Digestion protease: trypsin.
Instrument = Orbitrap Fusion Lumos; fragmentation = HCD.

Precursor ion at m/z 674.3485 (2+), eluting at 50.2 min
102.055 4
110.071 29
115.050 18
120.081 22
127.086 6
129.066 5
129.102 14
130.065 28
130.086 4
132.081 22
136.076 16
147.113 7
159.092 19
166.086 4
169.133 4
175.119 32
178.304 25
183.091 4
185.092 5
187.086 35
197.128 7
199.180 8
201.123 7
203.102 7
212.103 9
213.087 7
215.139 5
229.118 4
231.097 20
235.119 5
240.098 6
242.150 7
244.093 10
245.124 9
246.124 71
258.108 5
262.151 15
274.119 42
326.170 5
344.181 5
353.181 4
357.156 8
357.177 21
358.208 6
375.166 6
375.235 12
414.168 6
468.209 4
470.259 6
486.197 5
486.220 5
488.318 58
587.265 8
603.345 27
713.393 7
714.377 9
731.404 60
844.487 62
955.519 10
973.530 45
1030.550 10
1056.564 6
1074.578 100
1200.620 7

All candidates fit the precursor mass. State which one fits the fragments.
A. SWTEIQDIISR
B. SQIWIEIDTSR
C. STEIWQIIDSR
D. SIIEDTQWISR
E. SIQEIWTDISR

A. The b and y ions that match come to 11 for A, 2 for B, 5 for C, 4 for D and 4 for E.

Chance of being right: 99%
Fragment ions: 102.06 -> E immonium, 159.09 -> W immonium, 175.12 -> y1, 201.12 -> int IS, 203.10 -> int TE-CO, 213.09 -> int TE-H2O, 229.12 -> int DI, 231.10 -> int TE, 242.15 -> int IQ, 244.09 -> int QD, 245.12 -> y2-NH3, 246.12 -> a2, 262.15 -> y2, 274.12 -> b2, 326.17 -> int TEI-H2O, 344.18 -> int TEI, 357.16 -> b3-H2O, 357.18 -> int IQD, 358.21 -> y3-NH3, 375.17 -> b3, 375.24 -> y3, 470.26 -> int IQDI, 486.20 -> b4-H2O, 486.22 -> int EIQD, 488.32 -> y4, 603.35 -> y5, 713.39 -> y6-H2O, 714.38 -> y6-NH3, 731.40 -> y6, 844.49 -> y7, 955.52 -> y8-H2O, 973.53 -> y8, 1056.56 -> y9-H2O, 1074.58 -> y9